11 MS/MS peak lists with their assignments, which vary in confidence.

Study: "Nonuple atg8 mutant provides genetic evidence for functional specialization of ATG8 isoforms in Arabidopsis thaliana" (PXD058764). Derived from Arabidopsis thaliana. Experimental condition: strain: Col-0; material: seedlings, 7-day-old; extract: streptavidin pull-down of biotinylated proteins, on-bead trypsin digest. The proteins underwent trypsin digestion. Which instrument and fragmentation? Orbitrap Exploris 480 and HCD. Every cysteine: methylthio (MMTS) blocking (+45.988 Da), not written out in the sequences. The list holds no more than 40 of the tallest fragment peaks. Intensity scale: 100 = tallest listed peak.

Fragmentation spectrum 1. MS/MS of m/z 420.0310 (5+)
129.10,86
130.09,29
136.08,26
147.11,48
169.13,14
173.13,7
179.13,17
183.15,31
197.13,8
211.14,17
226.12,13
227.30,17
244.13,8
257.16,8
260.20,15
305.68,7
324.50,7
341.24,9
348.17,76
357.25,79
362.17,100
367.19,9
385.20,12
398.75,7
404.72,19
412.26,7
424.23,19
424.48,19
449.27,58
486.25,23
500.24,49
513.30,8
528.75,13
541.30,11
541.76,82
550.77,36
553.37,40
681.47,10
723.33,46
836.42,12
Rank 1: DRQWHLYTVTDKPVPIK - 99%
Share of listed intensity explained: 75%
Residues the ladder does not order: D1-H5, P13-V14
Identified fragments:
362.17 b5++
129.10 y1-H2O
541.76 b8-H2O++
357.25 y3
449.27 y8++
500.24 b7++
147.11 y1
723.33 b5
553.37 y5
550.77 b8++
183.15 internal PI-CO
130.09 y1-NH3
136.08 imm Y
179.13 y3++
211.14 internal PI
260.20 y2
169.13 internal PV-CO
836.42 b6
681.47 y6
341.24 y6++
244.13 internal DK
197.13 internal PV
398.75 y7++

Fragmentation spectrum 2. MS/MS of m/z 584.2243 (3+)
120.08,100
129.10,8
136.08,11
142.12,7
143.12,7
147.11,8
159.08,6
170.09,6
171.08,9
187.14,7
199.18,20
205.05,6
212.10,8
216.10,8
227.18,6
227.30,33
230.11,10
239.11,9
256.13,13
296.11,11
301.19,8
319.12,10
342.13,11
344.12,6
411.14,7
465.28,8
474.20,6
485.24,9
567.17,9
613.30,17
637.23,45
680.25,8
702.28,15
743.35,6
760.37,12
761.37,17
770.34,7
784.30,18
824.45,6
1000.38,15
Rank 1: MCASQLASEFPEDCK - 99%
Share of listed intensity explained: 49%
Residues the ladder does not order: M1-Q5, S8-E9, P11-E12
Identified fragments:
120.08 imm F
637.23 y5
784.30 y6
1000.38 y8
342.13 internal PED
296.11 y2
319.12 y5++
567.17 b5
129.10 y1-H2O
216.10 internal SQ
147.11 y1
680.25 b6
411.14 y3
159.08 internal AS

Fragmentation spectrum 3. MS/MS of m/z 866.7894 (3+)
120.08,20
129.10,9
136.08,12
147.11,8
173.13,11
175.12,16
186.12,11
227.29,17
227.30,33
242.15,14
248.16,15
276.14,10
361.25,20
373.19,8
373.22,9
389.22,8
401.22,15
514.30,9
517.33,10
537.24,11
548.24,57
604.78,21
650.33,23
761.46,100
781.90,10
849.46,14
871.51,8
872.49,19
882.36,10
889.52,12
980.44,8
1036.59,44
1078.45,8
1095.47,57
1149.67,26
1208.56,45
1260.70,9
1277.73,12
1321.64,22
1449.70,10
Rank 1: NVGHEISENDLLQLFQPFGVITK - 99%
Share of listed intensity explained: 85%
Residues the ladder does not order: N1-E5, S7-N9, P17-F18, G19-V20
Identified fragments:
761.46 y7
548.24 b10++
1095.47 b10
1208.56 b11
1036.59 y9
1149.67 y10
650.33 b6
1321.64 b12
604.78 b11++
120.08 imm F
361.25 y3
872.49 y8-NH3
248.16 y2
401.22 internal PFGV
242.15 internal LQ
889.52 y8
1277.73 y11
186.12 a2
537.24 b5
276.14 internal FQ
781.90 b14++
517.33 y5
1449.70 b13
1260.70 y11-NH3
514.30 internal PFGVI
129.10 y1-H2O
871.51 y8-H2O
147.11 y1
980.44 b9
389.22 internal QLF
373.19 internal FQP
1078.45 b10-NH3

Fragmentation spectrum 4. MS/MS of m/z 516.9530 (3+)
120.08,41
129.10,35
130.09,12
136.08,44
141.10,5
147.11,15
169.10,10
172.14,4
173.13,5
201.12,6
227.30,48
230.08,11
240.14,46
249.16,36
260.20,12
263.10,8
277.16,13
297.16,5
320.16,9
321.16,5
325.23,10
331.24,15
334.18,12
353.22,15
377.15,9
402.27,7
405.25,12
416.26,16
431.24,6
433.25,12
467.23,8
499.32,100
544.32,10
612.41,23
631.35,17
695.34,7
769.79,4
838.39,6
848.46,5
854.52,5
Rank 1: IYGVFDNQLPAALK - 99%
Share of listed intensity explained: 78%
Residues the ladder does not order: I1-Y2, F5-D6, N7-Q8
Identified fragments:
499.32 y5
240.14 internal PAA
136.08 imm Y
120.08 imm F
249.16 a2
129.10 y1-H2O
612.41 y6
331.24 y3
353.22 internal LPAA
147.11 y1
277.16 b2
334.18 b3
433.25 b4
130.09 y1-NH3
260.20 y2
405.25 a4
230.08 internal DN
169.10 internal PA
320.16 internal YGV
377.15 internal FDN
263.10 internal FD
467.23 internal YGVF
402.27 y4
695.34 b6
141.10 internal PA-CO
854.52 y8

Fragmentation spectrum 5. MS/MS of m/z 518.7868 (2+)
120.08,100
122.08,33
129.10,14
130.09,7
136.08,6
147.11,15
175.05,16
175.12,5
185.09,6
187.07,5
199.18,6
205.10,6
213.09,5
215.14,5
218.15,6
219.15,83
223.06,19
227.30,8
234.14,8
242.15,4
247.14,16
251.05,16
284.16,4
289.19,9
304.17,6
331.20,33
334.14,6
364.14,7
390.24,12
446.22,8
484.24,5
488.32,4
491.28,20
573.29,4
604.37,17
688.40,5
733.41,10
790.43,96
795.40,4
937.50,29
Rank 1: no peptide assigned

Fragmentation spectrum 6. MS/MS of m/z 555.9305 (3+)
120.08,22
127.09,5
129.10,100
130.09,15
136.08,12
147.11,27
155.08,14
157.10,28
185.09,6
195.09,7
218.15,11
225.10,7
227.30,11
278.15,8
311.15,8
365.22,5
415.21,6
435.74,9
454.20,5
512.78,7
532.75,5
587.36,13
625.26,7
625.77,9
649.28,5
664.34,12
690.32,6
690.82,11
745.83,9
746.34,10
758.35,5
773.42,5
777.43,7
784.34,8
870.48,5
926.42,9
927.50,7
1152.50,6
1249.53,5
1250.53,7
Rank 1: none found

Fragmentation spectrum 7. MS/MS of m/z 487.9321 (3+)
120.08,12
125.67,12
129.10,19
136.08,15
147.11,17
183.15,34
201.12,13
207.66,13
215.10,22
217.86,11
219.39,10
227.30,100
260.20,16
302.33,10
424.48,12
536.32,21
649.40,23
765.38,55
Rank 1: none found

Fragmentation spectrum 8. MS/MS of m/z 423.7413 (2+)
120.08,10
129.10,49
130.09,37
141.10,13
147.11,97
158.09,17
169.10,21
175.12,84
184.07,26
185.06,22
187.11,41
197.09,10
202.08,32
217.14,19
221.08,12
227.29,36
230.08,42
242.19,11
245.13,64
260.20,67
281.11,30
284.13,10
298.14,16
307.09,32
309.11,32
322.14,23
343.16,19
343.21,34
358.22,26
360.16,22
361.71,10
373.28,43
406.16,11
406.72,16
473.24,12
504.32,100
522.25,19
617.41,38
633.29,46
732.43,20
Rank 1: NLDMILK - 45%; NDLMILK - 40%
Two adjacent residues could be the other way round.
Identified fragments under the best match:
504.32 y4
147.11 y1
260.20 y2
129.10 y1-H2O
373.28 y3
130.09 y1-NH3
358.22 internal MIL
360.16 internal LDM
732.43 y6
343.16 b3
473.24 internal LDMI
242.19 y2-H2O

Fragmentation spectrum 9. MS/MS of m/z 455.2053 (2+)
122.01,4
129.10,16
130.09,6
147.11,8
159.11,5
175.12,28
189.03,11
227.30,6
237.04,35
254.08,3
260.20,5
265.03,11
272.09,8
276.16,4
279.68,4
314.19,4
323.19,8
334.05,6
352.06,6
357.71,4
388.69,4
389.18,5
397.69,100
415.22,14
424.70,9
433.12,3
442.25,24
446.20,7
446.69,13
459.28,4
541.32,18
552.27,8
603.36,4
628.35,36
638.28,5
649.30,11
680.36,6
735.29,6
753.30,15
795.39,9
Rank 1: DCSVQRR - 85%
Share of listed intensity explained: 67%
Residues the ladder does not order: Q5-R6
Identified fragments:
397.69 y6++
628.35 y5-NH3
237.04 a2
175.12 y1
442.25 y3-NH3
541.32 y4-NH3
446.69 prec-NH3++
265.03 b2
323.19 y5++
446.20 prec-H2O++
735.29 b6
352.06 b3
334.05 b3-H2O
389.18 y6-NH3++
314.19 y2-NH3
388.69 y6-H2O++
459.28 y3
279.68 y4++
433.12 b4-H2O

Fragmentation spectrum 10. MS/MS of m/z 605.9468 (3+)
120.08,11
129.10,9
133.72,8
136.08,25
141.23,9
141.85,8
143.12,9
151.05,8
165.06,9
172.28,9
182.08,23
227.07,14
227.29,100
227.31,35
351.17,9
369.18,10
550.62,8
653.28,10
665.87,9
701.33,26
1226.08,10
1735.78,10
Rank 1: unknown

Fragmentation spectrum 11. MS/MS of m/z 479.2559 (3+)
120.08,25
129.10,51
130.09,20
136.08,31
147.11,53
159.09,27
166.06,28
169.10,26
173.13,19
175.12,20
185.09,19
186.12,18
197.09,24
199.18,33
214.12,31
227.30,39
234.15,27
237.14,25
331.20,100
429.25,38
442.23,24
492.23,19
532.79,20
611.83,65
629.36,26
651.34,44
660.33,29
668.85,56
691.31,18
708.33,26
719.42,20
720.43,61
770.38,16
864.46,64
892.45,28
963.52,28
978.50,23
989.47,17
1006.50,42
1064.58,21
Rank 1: no reliable match